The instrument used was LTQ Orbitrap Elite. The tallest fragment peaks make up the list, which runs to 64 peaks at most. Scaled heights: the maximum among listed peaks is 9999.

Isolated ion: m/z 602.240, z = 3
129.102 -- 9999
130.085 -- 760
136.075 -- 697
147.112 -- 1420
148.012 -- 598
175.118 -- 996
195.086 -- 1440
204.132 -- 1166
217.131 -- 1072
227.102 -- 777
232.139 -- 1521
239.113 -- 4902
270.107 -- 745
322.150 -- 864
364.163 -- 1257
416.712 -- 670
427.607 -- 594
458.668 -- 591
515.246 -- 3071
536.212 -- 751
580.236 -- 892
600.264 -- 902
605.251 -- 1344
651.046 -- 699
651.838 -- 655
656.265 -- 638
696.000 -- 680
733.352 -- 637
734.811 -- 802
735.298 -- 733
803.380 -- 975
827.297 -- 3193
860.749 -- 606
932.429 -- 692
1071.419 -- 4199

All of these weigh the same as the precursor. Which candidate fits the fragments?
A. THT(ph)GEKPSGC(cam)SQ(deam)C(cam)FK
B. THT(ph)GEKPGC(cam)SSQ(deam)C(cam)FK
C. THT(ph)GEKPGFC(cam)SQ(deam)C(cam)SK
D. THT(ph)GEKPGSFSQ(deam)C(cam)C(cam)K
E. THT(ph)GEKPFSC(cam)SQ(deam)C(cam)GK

Option E: THT(ph)GEKPFSC(cam)SQ(deam)C(cam)GK.

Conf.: confident
Labelled peaks: {"y1-H2O": 129.102, "b2": 239.113, "y9": 1071.419, "y7": 827.297, "y1": 147.112, "y3": 364.163, "y2": 204.132, "y10^2+": 600.264, "y5": 580.236, "b3-H3PO4": 322.150, "y13-H3PO4^2+": 734.811, "y1-NH3": 130.085, "y9^2+": 536.212, "y11-NH3^2+": 656.265, "b7-H3PO4": 733.352}